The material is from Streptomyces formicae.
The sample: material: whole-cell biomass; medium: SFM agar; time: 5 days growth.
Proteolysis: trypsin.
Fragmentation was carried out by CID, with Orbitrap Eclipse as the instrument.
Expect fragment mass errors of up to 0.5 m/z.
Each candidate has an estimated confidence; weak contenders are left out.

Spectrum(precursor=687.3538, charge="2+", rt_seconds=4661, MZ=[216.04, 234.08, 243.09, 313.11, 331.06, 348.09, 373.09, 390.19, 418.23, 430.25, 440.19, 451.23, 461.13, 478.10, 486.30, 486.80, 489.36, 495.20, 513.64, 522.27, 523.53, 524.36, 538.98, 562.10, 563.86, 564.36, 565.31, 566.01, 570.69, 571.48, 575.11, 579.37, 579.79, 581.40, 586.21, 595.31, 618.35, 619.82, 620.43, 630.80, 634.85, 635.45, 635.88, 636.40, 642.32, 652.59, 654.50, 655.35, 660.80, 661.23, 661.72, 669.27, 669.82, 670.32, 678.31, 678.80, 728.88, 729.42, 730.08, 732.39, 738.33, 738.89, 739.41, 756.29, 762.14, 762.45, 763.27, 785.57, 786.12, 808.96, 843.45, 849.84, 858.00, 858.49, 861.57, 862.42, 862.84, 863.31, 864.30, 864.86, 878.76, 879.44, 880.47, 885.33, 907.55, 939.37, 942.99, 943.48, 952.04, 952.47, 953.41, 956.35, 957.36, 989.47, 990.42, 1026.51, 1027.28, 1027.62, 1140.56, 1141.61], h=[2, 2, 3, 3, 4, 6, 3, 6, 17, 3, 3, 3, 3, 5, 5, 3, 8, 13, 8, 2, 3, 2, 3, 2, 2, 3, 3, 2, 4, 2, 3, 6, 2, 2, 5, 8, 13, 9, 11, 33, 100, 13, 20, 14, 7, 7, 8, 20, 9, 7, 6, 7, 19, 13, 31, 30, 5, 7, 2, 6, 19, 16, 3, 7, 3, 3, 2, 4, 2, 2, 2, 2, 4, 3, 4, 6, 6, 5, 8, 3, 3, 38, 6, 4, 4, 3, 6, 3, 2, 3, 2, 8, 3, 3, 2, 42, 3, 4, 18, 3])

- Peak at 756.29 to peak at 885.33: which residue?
  The residue mass of glutamate (E) is 129.04, which matches the gap of 129.04.

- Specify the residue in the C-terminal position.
  Serine, written S.

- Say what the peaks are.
  y(2)+ +QS = 234.08, y(3)+ +N = 348.09, y(4)+ +F = 495.20, y(5)+ +F = 642.32, y(7)+ +GG = 756.29, y(8)+ +E = 885.33, y(9)+ +A = 956.35, b(1)+ +(tmtpro)-I = 418.23, b(2)+ +A = 489.36, b(3)+ +E = 618.35, b(5)+ +GG = 732.39, b(6)+ +F = 879.44, b(7)+ +F = 1026.51, b(8)+ +N = 1140.56, y(2)-H2O+ = 216.04, y(3)-NH3+ = 331.06, y(7)-H2O+ = 738.33, y(9)-NH3+ = 939.37, a(1)+ = 390.19, precursor-H2O++ = 678.31, b(6)+ M+1 = 880.47, y(9)+ M+1 = 957.36, b(8)+ M+1 = 1141.61

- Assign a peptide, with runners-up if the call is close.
  (tmtpro)-IAEGGFFNQS
How sure: very high

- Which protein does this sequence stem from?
  Cell division protein SepF (sepF, A0ABY3WPK0), residues 207 to 216.

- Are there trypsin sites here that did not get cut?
  Missed cleavages: none.

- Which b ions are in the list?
  b1, b2, b3, b5, b6, b7 and b8.

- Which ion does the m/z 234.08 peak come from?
  m/z 234.08, ion y(2)+, the last 2 residues (QS), charge 1+.